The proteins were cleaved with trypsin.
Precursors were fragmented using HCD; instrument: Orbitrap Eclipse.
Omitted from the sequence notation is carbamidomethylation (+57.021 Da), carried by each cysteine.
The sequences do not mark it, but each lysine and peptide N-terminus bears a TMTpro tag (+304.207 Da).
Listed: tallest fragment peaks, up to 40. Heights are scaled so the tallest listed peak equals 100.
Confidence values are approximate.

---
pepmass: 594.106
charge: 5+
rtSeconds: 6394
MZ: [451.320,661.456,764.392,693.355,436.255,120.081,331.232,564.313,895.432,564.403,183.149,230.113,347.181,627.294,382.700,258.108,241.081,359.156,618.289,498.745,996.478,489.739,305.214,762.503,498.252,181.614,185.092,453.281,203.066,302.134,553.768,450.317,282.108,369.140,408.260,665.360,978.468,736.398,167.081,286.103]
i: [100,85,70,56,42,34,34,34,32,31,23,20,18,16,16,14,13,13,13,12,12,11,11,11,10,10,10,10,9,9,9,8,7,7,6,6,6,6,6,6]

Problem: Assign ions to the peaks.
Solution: 120.081 = F immonium, 203.066 = SD internal, 230.113 = TQ internal, 258.108 = QE internal, 302.134 = VSD internal, 305.214 = intact tag, 331.232 = y(3)^2, 359.156 = TQE internal, 408.260 = a(1), 436.255 = b(1), 451.320 = y(1), 564.313 = b(2), 564.403 = y(2), 661.456 = y(3), 665.360 = a(3), 693.355 = b(3), 736.398 = a(4), 762.503 = y(4), 764.392 = b(4), 895.432 = b(5), 978.468 = b(6)-18, 996.478 = b(6)

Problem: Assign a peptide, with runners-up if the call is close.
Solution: MQEAMTQEVSDVFSDTTTPIK (confidence 99%)